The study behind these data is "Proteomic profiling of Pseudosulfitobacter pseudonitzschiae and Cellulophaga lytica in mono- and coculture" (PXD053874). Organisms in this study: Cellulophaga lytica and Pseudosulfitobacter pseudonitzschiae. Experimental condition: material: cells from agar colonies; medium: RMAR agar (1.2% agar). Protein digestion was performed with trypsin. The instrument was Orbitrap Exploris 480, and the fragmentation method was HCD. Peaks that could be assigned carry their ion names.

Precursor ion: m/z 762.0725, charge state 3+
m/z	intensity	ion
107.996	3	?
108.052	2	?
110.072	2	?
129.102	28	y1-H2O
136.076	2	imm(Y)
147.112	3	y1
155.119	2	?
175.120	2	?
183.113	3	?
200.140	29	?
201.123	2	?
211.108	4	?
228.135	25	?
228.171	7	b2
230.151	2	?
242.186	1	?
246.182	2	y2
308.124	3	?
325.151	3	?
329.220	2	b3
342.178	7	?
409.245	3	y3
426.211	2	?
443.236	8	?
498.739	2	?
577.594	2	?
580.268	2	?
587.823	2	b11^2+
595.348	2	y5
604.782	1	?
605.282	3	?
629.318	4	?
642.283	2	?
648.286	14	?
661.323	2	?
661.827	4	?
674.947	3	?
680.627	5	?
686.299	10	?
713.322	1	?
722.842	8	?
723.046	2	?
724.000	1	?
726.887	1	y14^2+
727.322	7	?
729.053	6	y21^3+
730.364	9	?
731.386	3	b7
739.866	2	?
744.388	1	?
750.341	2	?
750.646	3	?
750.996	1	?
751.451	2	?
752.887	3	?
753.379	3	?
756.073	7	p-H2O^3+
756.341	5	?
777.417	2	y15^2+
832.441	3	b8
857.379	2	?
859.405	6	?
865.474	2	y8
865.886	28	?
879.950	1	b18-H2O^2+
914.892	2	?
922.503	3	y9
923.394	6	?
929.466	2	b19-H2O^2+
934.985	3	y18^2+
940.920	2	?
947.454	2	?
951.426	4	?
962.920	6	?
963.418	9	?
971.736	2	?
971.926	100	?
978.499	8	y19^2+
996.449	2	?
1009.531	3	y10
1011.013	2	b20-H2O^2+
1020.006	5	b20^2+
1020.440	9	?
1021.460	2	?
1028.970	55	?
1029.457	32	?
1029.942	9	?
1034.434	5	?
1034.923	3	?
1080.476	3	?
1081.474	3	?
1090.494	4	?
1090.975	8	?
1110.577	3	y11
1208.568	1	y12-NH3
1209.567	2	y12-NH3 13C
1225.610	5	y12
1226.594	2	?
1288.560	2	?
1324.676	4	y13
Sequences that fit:
* VKTSSEVTKVDTSGNGVSVYVK (confidence 0.90)
Molecular formula: C98H166N26O36
Precursor error: -0.1 ppm
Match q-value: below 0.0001
Source protein: Dihydrolipoyl dehydrogenase (Celly_0193, F0RGK3)
Position in protein: 230-251
Measured neutral mass: 2283.196 Da
Stretches of unproven order: S5-V7, N15-V17, S18-V19
Looks chimeric with: NLNPDGNDREYHETWPNGR/3 at m/z 762.01, with 175.12: y1, 228.14: b2, 342.18: b3, 443.24: y4, 629.32: y5, 730.36: y6, 859.41: y7, 996.45: b9, 1288.56: b11